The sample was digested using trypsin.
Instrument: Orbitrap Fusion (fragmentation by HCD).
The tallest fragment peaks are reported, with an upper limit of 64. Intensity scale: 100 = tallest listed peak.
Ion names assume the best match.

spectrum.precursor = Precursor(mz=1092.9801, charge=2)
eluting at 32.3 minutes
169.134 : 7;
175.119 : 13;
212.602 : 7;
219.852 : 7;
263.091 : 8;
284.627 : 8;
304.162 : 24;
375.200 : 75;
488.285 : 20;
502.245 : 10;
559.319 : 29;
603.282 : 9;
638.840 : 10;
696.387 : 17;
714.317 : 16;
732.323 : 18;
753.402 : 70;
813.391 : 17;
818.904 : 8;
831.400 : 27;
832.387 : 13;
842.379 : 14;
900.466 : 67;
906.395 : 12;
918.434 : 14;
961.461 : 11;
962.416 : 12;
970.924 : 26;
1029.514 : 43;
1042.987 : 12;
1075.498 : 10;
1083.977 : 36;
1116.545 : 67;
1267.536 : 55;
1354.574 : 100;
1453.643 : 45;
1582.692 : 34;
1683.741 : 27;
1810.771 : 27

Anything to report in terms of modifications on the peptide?
Yes, this peptide carries trioxidation on C10.

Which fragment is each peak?
175.119 is y1, 304.162 is y2, 375.200 is y3, 488.285 is y4, 559.319 is y5, 603.282 is b6, 696.387 is y6, 714.317 is b7-H2O, 732.323 is b7, 753.402 is y7, 813.391 is b8-H2O, 831.400 is b8, 842.379 is y15 2+, 900.466 is y8, 906.395 is y17 2+, 918.434 is b9, 962.416 is y18-NH3 2+, 970.924 is y18 2+, 1029.514 is y9, 1083.977 is precursor-H2O 2+, 1116.545 is y10, 1267.536 is y11, 1354.574 is y12, 1453.643 is y13, 1582.692 is y14, 1683.741 is y15, 1810.771 is b17

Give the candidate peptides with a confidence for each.
LMEGATEVSC[+47.9847]SEFGHAIAER (prob. 0.90)